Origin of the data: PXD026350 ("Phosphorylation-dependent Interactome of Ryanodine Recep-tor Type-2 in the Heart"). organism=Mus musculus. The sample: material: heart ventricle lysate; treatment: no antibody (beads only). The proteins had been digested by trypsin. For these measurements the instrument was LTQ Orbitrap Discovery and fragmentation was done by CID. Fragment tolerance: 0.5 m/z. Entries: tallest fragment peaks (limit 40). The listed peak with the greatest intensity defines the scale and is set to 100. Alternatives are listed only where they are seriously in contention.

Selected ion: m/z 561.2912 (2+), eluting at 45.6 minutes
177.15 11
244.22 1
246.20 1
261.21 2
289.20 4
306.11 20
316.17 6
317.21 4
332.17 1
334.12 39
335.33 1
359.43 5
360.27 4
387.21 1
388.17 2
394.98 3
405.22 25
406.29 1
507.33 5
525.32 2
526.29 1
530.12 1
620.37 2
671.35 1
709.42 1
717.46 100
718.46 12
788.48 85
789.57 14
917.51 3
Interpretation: [Carbamidomethyl]-FEAPLFNAR
Confidence: 0.65
Also possible: FE[Carbamidomethyl]APLFNAR (prob. 0.05)
The doubt is over which residue is modified.
Observed mass: 1120.568 Da
What each peak is (best match): {"y6": 717.46, "y7": 788.48, "b2": 334.12, "b3": 405.22, "a2": 306.11, "y7 isotope": 789.57, "y6 isotope": 718.46, "a1": 177.15, "b2-H2O": 316.17, "y4": 507.33, "y6(2+)": 359.43, "y3": 360.27, "y8": 917.51, "y7(2+)": 394.98, "y5": 620.37, "b3-H2O": 387.21, "b3 isotope": 406.29, "y2": 246.20}